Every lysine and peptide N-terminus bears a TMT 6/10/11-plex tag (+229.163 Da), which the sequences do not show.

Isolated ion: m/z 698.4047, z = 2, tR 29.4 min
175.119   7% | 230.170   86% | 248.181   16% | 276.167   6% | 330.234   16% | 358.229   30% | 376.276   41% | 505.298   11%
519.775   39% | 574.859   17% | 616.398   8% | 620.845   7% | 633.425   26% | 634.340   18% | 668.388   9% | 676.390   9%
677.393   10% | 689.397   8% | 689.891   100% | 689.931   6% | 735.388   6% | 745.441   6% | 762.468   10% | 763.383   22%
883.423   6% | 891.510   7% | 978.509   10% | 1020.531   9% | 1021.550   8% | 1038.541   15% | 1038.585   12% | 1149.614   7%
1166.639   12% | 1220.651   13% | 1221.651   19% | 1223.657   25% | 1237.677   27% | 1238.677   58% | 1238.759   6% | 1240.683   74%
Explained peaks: 376.28 y1 +K; 633.43 y3 +TR; 762.47 y4 +E; 891.51 y5 +E; 1038.59 y6 +F; 358.23 b1 +Q; 505.30 b2 +F; 634.34 b3 +E; 763.38 b4 +E; 1020.53 b6 +TR; 616.40 y3-NH3; 745.44 y4-NH3; 1021.55 y6-NH3; 330.23 a1; 735.39 a4; 689.40 parent-H2O++; 689.89 parent-NH3++; 230.17 intact tag
Proposed peptide: QFEETRK, 99%
Mods: only the fixed ones
Molecular formula: C56[13C]8H104N14[15N]2O18
Calculated monoisotopic mass: 1394.7924 Da
Explained intensity: 52%
Backbone bonds with an ion: 5 of 6
Precursor neutral mass: 1394.795 Da
Stretches of unproven order: T5-R6

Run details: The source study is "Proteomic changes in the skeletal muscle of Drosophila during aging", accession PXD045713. The sample was sourced from Drosophila melanogaster. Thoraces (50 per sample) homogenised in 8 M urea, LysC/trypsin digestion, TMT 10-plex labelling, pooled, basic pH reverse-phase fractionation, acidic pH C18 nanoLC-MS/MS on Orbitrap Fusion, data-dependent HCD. Sample details: run type: fraction series; strain: w1118; material: thorax (skeletal muscle), male; mixed conditions: age 1 week and 8 weeks; fraction: 13. The protein sample was treated with trypsin for digestion. Data were collected with HCD fragmentation on Orbitrap Fusion.